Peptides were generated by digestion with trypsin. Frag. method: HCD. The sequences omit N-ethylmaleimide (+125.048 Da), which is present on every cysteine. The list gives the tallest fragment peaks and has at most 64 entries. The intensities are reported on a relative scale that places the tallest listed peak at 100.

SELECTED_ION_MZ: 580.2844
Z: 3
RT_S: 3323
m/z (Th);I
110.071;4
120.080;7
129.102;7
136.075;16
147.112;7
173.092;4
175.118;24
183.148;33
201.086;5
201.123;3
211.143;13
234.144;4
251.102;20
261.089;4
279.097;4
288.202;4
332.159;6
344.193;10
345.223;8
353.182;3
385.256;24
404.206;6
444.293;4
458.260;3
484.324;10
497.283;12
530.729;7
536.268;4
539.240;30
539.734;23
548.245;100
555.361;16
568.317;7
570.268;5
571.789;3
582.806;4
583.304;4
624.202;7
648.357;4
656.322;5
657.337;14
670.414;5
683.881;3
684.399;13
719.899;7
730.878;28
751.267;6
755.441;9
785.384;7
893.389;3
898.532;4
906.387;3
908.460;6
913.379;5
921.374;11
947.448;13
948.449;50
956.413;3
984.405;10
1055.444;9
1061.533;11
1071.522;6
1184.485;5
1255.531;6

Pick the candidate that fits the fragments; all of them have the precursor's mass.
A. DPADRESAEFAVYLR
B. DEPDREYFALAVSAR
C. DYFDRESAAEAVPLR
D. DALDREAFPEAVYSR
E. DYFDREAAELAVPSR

C, DYFDRESAAEAVPLR.

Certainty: 99%
Ion assignments: 175.12 = y1, 288.20 = y2, 385.26 = y3, 484.32 = y4, 555.36 = y5, 684.40 = y6, 755.44 = y7, 657.34 = y12^2+, 730.88 = y13^2+, 279.10 = b2, 984.41 = b8, 1055.44 = b9, 1184.49 = b10, 1255.53 = b11, 261.09 = b2-H2O, 251.10 = a2, 956.41 = a8, 548.25 = internal-FDRE, 120.08 = Imm-F, 136.08 = Imm-Y